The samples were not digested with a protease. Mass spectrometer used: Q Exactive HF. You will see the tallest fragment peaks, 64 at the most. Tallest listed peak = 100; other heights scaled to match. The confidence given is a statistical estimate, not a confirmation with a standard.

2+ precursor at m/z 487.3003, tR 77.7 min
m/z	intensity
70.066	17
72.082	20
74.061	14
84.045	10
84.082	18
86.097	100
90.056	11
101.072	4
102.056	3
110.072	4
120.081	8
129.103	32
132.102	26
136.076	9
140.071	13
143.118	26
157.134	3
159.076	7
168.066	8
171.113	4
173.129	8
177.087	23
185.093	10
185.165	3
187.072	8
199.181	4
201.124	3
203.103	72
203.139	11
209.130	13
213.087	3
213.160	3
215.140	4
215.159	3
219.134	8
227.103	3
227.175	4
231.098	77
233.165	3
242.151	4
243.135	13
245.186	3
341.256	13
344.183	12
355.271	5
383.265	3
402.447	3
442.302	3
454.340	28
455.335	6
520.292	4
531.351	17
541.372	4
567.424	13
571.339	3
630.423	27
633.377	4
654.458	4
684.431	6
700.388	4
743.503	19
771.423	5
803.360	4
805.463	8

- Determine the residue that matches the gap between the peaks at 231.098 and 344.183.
  For a gap of 113.085, the match is leucine or isoleucine (L/I), with residue mass 113.084.

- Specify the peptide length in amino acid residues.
  It has 9 residues.

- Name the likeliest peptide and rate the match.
  - TEIVKILSA [firm]

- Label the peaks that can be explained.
  72.082 imm(V) | 74.061 a1 | 84.045 imm(E-H2O) | 84.082 imm(K-NH3) | 86.097 imm(L/I) | 90.056 y1 | 102.056 imm(E) | 159.076 y2-H2O | 173.129 internal-LS-CO | 177.087 y2 | 185.165 internal-IV-CO | 199.181 internal-IL-CO | 201.124 internal-LS | 203.103 a2 | 213.087 b2-H2O | 213.160 internal-IV | 215.140 internal-EI-CO | 227.175 internal-IL | 231.098 b2 | 243.135 internal-EI | 341.256 internal-IVK | 344.183 b3 | 355.271 internal-KIL | 442.302 internal-KILS | 454.340 internal-IVKI | 531.351 y5 | 630.423 y6 | 684.431 b6 | 743.503 y7